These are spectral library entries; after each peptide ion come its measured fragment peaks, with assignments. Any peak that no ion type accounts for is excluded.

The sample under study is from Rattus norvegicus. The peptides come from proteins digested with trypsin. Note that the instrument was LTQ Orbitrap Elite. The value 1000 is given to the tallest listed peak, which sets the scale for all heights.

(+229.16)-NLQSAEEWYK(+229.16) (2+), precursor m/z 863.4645
230.170;1000 <tag ion>
344.213;457 <b1>
376.276;554 <y1>
429.302;169 <a2>
457.297;264 <b2>
539.340;225 <y2>
557.366;69 <a3>
585.355;287 <b3>
672.389;121 <b4>
725.418;228 <y3>
854.460;193 <y4>
872.467;193 <b6>
983.503;95 <y5>
1001.510;258 <b7>
1054.543;93 <y6>
1269.637;106 <y8>
1382.722;88 <y9>
Match confidence: confident, 99%

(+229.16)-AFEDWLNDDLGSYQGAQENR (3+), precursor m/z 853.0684
101.071;52 <imm Q>
120.081;99 <imm F>
136.076;297 <imm Y>
159.092;363 <imm W>
175.119;155 <y1>
228.134;51 <internal LN>
230.077;147 <internal ND>
230.170;167 <tag ion>
272.135;58 <y2-17>
289.162;182 <y2>
292.129;59 <internal YQ>
301.207;93 <b1>
345.104;120 <internal NDD>
418.205;96 <y3>
448.276;116 <b2>
546.263;108 <y4>
577.318;125 <b3>
617.300;76 <y5>
674.322;455 <y6>
692.345;1000 <b4>
785.353;113 <y7-17>
802.380;218 <y7>
850.430;110 <a5>
878.424;598 <b5>
965.443;185 <y8>
991.509;244 <b6>
1052.476;129 <y9>
1092.475;53 <y10-17>
1109.497;416 <y10>
1222.581;95 <y11>
1335.605;209 <b9>
Match confidence: confident, 99%

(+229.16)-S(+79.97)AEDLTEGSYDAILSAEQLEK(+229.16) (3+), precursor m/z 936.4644
102.055;160 <imm E>
136.076;786 <imm Y>
230.170;434 <tag ion>
279.098;325 <internal YD>
288.119;151 <internal TEG>
350.136;137 <internal YDA>
366.130;196 <internal SYD>
376.276;835 <y1>
423.151;272 <internal GSYD>
505.319;1000 <y2>
597.248;128 <b3>
614.301;121 <b4-98>
618.403;722 <y3>
712.276;402 <b4>
727.383;136 <b5-98>
729.437;136 <y4-17>
746.463;427 <y4>
825.360;632 <b5>
875.504;479 <y5>
908.397;570 <b6-18>
926.408;156 <b6>
946.542;349 <y6>
957.475;146 <b7-98>
1033.574;717 <y7>
1037.441;212 <b7-18>
1055.450;340 <b7>
1112.472;195 <b8>
1146.659;478 <y8>
1181.496;363 <b9-18>
1450.653;130 <b12-98>
1477.593;114 <b11>
1548.633;177 <b12>
Match confidence: confident, 99%

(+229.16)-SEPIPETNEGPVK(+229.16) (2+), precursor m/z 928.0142
230.170;694 <tag ion>
289.208;156 <a1>
317.202;330 <b1>
376.276;472 <y1>
418.250;398 <a2>
442.196;78 <internal PETN>
446.245;1000 <b2>
543.298;490 <b3>
571.240;98 <internal PETNE>
572.397;414 <y3>
600.332;109 <y9^2>
628.386;647 <a4>
629.421;601 <y4>
656.382;873 <b4>
758.472;114 <y5>
872.516;80 <y6>
973.554;210 <y7>
Match confidence: confident, 99%

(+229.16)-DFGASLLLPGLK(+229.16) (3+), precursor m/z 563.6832
120.081;419 <imm F>
230.171;565 <tag ion>
376.276;1000 <y1>
489.365;441 <y2>
546.388;698 <y3>
620.334;382 <b4>
643.435;907 <y4>
689.354;389 <b5-18>
707.357;895 <b5>
820.454;793 <b6>
933.535;366 <b7>
Match confidence: confident, 99%